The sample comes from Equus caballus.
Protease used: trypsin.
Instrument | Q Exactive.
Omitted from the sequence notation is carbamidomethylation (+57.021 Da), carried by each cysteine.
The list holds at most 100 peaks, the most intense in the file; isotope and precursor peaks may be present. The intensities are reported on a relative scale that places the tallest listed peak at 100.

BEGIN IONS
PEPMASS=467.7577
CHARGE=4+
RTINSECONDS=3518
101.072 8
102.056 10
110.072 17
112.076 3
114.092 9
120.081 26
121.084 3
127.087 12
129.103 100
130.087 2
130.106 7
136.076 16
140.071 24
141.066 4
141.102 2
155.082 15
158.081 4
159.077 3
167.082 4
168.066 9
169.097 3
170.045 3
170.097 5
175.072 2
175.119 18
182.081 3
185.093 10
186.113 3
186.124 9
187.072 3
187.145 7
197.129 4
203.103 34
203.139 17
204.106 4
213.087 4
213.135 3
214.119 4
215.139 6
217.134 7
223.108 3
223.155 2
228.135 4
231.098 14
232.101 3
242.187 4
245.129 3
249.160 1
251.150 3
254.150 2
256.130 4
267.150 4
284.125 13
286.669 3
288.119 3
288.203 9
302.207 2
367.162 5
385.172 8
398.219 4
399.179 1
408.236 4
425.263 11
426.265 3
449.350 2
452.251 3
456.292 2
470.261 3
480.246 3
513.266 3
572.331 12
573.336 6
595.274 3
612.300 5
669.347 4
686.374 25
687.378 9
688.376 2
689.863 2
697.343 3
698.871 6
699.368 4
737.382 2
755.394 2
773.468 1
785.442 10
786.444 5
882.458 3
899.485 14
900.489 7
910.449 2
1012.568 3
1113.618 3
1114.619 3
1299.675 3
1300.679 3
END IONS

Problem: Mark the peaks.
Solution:
| m/z | ion |
|---|---|
| 175.119 | y1 |
| 288.203 | y2 |
| 425.263 | y3 |
| 213.135 | y3(2+) |
| 572.331 | y4 |
| 286.669 | y4(2+) |
| 686.374 | y5 |
| 785.442 | y6 |
| 899.485 | y7 |
| 1012.568 | y8 |
| 1113.618 | y9 |
| 1299.675 | y11 |
| 698.871 | y12(2+) |
| 231.098 | b2 |
| 755.394 | b7 |
| 408.236 | y3-NH3 |
| 669.347 | y5-NH3 |
| 882.458 | y7-NH3 |
| 689.863 | y12-H2O(2+) |
| 213.087 | b2-H2O |
| 737.382 | b7-H2O |
| 203.103 | a2 |
| 284.125 | int PGE |
| 288.119 | int GET |
| 385.172 | int PGET |
| 398.219 | int FHL |
| 399.179 | int NFH |
| 612.300 | int PGETLN |
| 102.056 | imm(E) |
| 110.072 | imm(H) |
| 120.081 | imm(F) |
| 121.084 | imm(F) M+1 |
| 204.106 | a2 M+1 |
| 232.101 | b2 M+1 |
| 426.265 | y3 M+1 |
| 573.336 | y4 M+1 |
| 687.378 | y5 M+1 |
| 688.376 | y5 M+2 |
| 699.368 | y12(2+) M+1 |
| 786.444 | y6 M+1 |
| 900.489 | y7 M+1 |
| 1114.619 | y9 M+1 |
| 1300.679 | y11 M+1 |

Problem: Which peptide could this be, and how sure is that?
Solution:
  TELKPGETLNVNFHLR - 99%

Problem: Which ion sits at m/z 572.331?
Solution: The ion at m/z 572.331 is y4, corresponding to the last 4 residues (FHLR), charge 1+.

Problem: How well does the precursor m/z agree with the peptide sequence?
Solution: Since the calculated m/z is 467.7561, the error works out to +3.5 ppm.

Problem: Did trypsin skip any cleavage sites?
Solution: No, none.